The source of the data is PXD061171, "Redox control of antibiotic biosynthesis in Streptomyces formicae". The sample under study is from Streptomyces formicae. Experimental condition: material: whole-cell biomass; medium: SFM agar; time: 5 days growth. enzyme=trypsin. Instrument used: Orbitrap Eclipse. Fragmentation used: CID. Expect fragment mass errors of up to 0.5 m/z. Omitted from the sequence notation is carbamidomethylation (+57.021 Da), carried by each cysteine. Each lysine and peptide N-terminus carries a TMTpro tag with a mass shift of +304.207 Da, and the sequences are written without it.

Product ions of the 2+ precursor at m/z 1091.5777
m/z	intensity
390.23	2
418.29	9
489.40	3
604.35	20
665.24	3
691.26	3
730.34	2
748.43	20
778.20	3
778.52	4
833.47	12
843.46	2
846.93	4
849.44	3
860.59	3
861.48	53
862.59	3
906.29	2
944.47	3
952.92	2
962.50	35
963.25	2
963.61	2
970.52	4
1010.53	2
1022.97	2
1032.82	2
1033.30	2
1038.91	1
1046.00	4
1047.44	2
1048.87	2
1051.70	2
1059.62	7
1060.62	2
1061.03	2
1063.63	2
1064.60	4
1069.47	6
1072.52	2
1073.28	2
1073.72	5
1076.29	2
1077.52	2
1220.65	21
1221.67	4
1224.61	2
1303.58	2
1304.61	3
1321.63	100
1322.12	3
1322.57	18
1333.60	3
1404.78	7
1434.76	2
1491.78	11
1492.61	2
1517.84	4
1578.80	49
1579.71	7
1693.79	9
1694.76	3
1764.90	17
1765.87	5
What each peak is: 665.24 = y6; 778.52 = y7 +L; 849.44 = y8 +A; 962.50 = y9 +L; 1077.52 = y10 +D; 1321.63 = y12 +PF; 1491.78 = y14 +GI; 1578.80 = y15 +S; 1693.79 = y16 +D; 489.40 = b2 +LA; 604.35 = b3 +D; 691.26 = b4 +S; 748.43 = b5 +G; 861.48 = b6 +I; 1220.65 = b9 +PFD; 1333.60 = b10 +L; 1404.78 = b11 +A; 1517.84 = b12 +L; 944.47 = y9-18; 1059.62 = y10-18; 1304.61 = y12-17; 843.46 = b6-18; 390.23 = a1; 833.47 = a6; 418.29 = b1 or y4; 1764.90 = y17 or b14; 862.59 = b6 13C; 1060.62 = y10-18 13C; 1221.67 = b9 13C; 1492.61 = y14 13C; 1579.71 = y15 13C; 1694.76 = y16 13C
Candidate sequences:
  LADSGIPFDLALCSTAAR (secure)
Modified residues: only the fixed ones; Bond coverage: 10 of 17; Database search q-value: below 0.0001; Taxon: Streptomyces formicae; Observed mass: 2181.141 Da; Residues the ladder does not order: L1-A2, P7-F8, C13-R18